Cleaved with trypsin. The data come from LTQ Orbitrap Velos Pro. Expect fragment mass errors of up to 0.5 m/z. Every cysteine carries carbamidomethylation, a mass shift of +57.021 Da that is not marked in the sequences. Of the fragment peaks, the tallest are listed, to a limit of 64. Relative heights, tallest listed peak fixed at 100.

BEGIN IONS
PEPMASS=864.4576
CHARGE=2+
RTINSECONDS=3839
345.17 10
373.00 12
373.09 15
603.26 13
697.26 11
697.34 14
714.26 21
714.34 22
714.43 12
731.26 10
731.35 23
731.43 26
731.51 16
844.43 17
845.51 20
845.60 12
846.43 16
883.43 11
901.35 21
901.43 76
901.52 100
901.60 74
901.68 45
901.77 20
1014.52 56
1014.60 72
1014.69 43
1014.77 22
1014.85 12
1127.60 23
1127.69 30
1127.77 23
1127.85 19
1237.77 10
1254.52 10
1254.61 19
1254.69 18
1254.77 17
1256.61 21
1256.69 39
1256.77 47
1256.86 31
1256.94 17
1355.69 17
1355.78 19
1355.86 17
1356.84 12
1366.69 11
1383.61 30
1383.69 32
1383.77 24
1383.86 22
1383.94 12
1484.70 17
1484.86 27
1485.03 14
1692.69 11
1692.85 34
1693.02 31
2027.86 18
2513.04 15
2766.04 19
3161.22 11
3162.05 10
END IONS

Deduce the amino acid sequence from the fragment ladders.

The precursor has m/z 864.4576 and charge 2+, which gives a neutral mass of 1726.901 Da.

y series, read from the C-terminus, starting from water plus a proton (19.018):
y? 603.26: +584.24 = a stretch of undetermined residues
y? 731.43: +128.17 = K/Q
y? 844.43: +113.00 = L/I
y? 901.52: +57.09 = G
y? 1014.60: +113.08 = L/I
y? 1127.69: +113.09 = L/I
y? 1256.77: +129.08 = E
y? 1355.78: +99.01 = V
y? 1484.86: +129.08 = E
Gap between the last y ion and the whole peptide (MH+): 243.05 = a mass that would fit D + K/Q, or E + N, or G + W, or R + S

The b series goes from the N-terminus, and its starting value is a proton (1.007):
b? 373.09: +372.08 = maybe W + W
b? 714.34: +341.25 = a stretch of undetermined residues
b? 1254.61: +540.27 = a stretch of undetermined residues
b? 1383.69: +129.08 = E
Going from the last b ion to the whole peptide (MH+ minus water): 326.21 = maybe Y + Y

The complement of y 603.26 lies 128.95 from b 1254.61: E

These singly charged ions give only part of the sequence: <243.05>EVELLGL(K/Q)EE<326.21>. Read L as L or I.

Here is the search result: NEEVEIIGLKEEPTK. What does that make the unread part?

The gap of 243.05 is NE, calculated 243.086.
The gap of 326.21 is PTK, calculated 326.195.
Its calculated mass is 1726.899 Da, and the precursor gives 1726.901.

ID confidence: secure
Identified fragments:
- y3 or a3, 345.17
- b3, 373.09
- y5, 603.26
- b6-NH3, 697.34
- b6, 714.34
- y6, 731.43
- y7, 844.43
- y8-H2O, 883.43
- y8, 901.52
- y9, 1014.60
- y10, 1127.69
- b11-NH3, 1237.77
- b11, 1254.61
- y11, 1256.77
- y12, 1355.78
- b12-NH3, 1366.69
- b12, 1383.69
- y13, 1484.86